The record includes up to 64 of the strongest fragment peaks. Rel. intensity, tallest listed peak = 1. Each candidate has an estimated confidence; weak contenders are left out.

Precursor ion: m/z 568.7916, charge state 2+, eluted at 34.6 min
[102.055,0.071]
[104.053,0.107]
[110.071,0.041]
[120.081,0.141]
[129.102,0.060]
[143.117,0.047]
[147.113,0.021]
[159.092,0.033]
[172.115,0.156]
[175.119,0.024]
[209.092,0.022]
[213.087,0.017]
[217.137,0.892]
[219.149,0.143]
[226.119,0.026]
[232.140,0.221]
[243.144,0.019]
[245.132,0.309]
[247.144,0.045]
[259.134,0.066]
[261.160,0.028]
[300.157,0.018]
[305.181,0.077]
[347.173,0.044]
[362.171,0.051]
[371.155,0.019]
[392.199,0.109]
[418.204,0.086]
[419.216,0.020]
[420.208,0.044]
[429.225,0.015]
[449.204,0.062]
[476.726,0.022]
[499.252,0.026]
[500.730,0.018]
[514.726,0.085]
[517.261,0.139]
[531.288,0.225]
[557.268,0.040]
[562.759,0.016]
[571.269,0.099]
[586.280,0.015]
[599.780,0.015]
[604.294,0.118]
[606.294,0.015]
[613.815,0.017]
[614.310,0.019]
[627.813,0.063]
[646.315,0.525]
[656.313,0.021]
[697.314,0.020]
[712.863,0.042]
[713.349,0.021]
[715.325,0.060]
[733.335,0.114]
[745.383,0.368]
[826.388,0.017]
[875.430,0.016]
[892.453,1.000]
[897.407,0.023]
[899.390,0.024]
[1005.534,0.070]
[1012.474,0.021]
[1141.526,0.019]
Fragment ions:
175.119 y1
232.140 y2
418.204 y4
531.288 y5
646.315 y6
745.383 y7
892.453 y8
1005.534 y9
245.132 b2
392.199 b3
606.294 b5
875.430 y8-NH3
217.137 a2
219.149 internal FV-CO
247.144 internal FV
261.160 internal IF
300.157 internal DLA
362.171 internal FVD
104.053 imm M
120.081 imm F
Candidate peptides:
- MIFVDLADGR | 99%
Modified residues: none
Molecular formula: C50H81N13O15S
Monoisotopic mass: 1135.5696 Da
Precursor mass error: -0.8 ppm
Matched intensity: 69%
Species: Akkermansia muciniphila
Apparently also in the isolation window: NKWMAEHMLLLGIESPDGTK (4+), giving y1 147.113, b2 243.144, y3 305.181, y4 420.208, b3 429.225, y5 517.261, y6 604.294, y7 733.335, b7 897.407, b9 1141.526

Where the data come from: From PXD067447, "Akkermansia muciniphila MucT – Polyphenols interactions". The biological material was derived from Akkermansia muciniphila ATCC BAA-835. Sample conditions: strain: MucT (ATCC BAA-835); material: cells; medium: basal medium; treatment: vehicle control; time: 21 h. The peptides come from proteins digested with trypsin. Instrument and fragmentation method: Orbitrap Exploris 480, HCD.